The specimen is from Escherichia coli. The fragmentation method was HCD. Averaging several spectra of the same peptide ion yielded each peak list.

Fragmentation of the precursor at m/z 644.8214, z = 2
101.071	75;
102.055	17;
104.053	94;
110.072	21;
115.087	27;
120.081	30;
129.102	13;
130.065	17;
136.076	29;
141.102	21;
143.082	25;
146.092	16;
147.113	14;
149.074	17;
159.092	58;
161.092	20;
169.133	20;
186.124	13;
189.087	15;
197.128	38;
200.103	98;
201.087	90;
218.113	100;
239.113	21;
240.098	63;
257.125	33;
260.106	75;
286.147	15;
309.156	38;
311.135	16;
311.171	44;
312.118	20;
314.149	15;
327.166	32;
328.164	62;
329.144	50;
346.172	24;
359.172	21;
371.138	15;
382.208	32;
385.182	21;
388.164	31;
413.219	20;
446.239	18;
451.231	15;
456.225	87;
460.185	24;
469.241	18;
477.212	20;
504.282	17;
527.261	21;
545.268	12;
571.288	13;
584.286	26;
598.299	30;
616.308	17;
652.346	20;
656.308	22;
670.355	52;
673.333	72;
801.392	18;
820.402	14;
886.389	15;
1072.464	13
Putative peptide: AAPAASFPVMQQA
How sure: very high
Alternatives: -
Modifications: none
Elemental formula: C57H89N15O17S
Calculated monoisotopic mass: 1287.6282 Da
Cleavages seen: 8 of 12
Protein: Biotin carboxyl carrier protein of acetyl-CoA carboxylase (accB, P0ABD8)
Protein's organism: Escherichia coli
Residues the ladder does not order: P3-A4, P8-V9, Q12-A13
What each peak is: 101.071: immonium Q, 104.053: immonium M, 115.087: a2, 120.081: immonium F, 143.082: b2, 200.103: y2-H2O, 201.087: y2-NH3, 218.113: y2, 311.171: b4, 327.166: PAAS internal, 328.164: y3-H2O, 329.144: y3-NH3, 346.172: y3, 359.172: VMQ internal, 382.208: b5, 388.164: MQQ internal, 451.231: b6-H2O, 456.225: PVMQ internal, 460.185: y4-NH3, 469.241: b6, 477.212: y4, 571.288: PAASFP internal, 584.286: PVMQQ internal, 598.299: b7-H2O, 616.308: b7, 656.308: y6-NH3, 673.333: y6, 820.402: y7